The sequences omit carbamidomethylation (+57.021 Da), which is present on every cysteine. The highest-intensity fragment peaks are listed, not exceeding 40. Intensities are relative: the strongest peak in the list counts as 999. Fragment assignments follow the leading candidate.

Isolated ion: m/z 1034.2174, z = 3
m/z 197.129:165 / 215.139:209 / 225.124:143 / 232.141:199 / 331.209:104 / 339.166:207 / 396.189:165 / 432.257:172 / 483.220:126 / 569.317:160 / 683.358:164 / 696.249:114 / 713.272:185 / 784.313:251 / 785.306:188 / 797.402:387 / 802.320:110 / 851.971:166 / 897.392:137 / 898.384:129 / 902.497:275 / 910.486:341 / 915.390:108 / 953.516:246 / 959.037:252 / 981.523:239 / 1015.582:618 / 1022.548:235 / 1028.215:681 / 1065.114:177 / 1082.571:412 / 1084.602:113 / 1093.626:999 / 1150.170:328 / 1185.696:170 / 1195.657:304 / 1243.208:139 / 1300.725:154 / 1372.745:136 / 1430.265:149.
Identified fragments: 232.14 y2+ +GR, 331.21 y3+ +V, 432.26 y4+ +T, 569.32 y5+ +H, 683.36 y6+ +N, 797.40 y7+ +N, 910.49 y8+ +L, 981.52 y9+ +A, 1082.57 y10+ +T, 1195.66 y11+ +I, 851.97 y16++, 902.50 y17++ +T, 959.04 y18++ +I, 1015.58 y19++ +L, 1065.11 y20++ +V, 1093.63 y21++ +G, 1150.17 y22++ +L, 1185.70 y23++ +A, 1243.21 y24++ +D, 1300.73 y25++ +D, 1372.75 y27++ +GS, 953.52 y28+++ +N, 802.32 b8+, 225.12 b2-H2O+, 339.17 b3-H2O+, 396.19 b4-H2O+, 483.22 b5-H2O+, 713.27 b7-H2O+, 784.31 b8-H2O+, 897.39 b9-H2O+, 898.38 b9-NH3+, 215.14 a2+, 1028.22 precursor-H2O+++
Interpretation: ELNGSDDALGVLITHGTLVITALNNHTVGR
Probability correct: 99%
Modified residues: none
Elemental formula: C133H222N40O45
Calculated monoisotopic mass: 3099.6313 Da
Precursor error: -0.3 ppm
Share of listed intensity explained: 89%
Backbone bonds with an ion: 22 of 29
From protein: Brother of CDO (BOC, Q9BWV1)
Neutral mass: 3099.630 Da

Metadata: The biological material was derived from Homo sapiens. The enzyme used for digestion was trypsin. Spectra were acquired by HCD fragmentation.